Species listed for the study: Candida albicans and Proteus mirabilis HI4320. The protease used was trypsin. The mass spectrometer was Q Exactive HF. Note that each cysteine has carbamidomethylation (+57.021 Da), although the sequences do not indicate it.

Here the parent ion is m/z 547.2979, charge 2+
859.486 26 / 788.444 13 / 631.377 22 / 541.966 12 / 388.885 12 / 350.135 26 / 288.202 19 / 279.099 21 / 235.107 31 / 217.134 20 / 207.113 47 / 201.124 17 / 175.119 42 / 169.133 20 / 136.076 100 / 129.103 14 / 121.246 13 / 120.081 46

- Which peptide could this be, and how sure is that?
  AYDLLTELR (near certain, 99%)

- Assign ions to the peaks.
  y1 at 175.119, y2 at 288.202, y5 at 631.377, y7 at 859.486, b2 at 235.107, b3 at 350.135, a2 at 207.113, internal-YD at 279.099, imm. Y at 136.076

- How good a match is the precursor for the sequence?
  Expected m/z 547.2980; deviation -0.3 ppm.